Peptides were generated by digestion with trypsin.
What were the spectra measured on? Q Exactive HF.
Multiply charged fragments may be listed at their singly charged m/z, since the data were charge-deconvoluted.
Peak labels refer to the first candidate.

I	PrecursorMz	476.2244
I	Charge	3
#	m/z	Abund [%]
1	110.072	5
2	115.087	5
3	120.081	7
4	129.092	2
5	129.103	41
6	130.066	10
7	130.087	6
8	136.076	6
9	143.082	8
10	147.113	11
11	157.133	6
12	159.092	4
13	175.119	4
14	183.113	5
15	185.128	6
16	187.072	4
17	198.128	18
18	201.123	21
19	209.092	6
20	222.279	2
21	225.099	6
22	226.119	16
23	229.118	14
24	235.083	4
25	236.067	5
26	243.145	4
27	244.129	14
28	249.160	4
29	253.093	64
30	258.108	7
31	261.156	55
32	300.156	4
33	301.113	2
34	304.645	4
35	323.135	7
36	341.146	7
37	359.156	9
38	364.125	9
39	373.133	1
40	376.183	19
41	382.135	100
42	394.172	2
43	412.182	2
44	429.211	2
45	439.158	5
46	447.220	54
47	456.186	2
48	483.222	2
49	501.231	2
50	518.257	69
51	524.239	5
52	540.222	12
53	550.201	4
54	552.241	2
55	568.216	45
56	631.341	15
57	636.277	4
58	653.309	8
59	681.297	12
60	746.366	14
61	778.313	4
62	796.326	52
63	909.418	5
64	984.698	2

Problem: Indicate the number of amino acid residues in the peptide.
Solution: 12 amino acid residues.

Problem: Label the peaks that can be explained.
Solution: 147.113 is y1 +K; 261.156 is y2 +N; 376.183 is y3 +D; 447.220 is y4 +A; 518.257 is y5 +A; 631.341 is y6 +L; 746.366 is y7 +D; 253.093 is b2 +DH; 382.135 is b3 +E; 568.216 is b4 +W; 681.297 is b5 +I; 796.326 is b6 +D; 909.418 is b7 +L; 129.103 is y1-H2O; 130.087 is y1-NH3; 243.145 is y2-H2O; 244.129 is y2-NH3; 359.156 is y3-NH3; 429.211 is y4-H2O; 501.231 is y5-NH3; 235.083 is b2-H2O; 364.125 is b3-H2O; 550.201 is b4-H2O; 778.313 is b6-H2O; 225.099 is a2; 540.222 is a4; 653.309 is a5; 115.087 is int. AA-CO; 143.082 is int. AA; 157.133 is int. LA-CO; 185.128 is int. LA; 187.072 is int. AD; 201.123 is int. ID-CO; 229.118 is int. ID; 258.108 is int. AAD; 300.156 is int. DLA; 301.113 is int. ADN; 110.072 is H immonium; 159.092 is W immonium

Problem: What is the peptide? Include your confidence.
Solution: DHEWIDLAADNK
Chance of being right: 99%

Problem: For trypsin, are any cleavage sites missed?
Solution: Missed cleavages: none.

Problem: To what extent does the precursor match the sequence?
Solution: The expected m/z is 476.2248, making the error -0.8 ppm.